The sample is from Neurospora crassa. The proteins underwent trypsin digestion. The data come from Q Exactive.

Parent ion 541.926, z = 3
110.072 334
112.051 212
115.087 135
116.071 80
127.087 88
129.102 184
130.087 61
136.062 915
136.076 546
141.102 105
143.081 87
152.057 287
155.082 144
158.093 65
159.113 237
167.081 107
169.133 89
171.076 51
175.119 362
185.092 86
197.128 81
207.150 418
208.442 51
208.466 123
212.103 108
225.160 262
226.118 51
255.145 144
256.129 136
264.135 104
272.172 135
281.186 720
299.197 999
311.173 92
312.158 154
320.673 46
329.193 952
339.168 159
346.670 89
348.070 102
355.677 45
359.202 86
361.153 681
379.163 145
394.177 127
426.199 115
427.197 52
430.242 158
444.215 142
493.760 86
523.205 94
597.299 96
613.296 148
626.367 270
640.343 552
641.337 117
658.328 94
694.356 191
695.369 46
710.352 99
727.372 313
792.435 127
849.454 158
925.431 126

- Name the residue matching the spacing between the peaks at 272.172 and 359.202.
  The match is serine (S): gap 87.030, residue mass 87.032.

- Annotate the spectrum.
  175.119 → y_1
272.172 → y_2
359.202 → y_3
430.242 → y_4
626.367 → y_6
339.168 → b_7++
158.093 → y_1-NH3
255.145 → y_2-NH3
792.435 → y_8-H3PO4
849.454 → y_9-H3PO4
493.760 → y_10-H3PO4++
658.328 → y_14-H3PO4++
110.072 → imm(H)

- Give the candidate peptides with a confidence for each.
  LPNGASHGPS(+79.97)PVASPR (99%)

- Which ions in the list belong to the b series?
  b7.

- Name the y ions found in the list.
  y1, y2, y3, y4 and y6.

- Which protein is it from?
  Bromo domain-containing protein (NCU09482, Q7SC01), residues 201 to 216.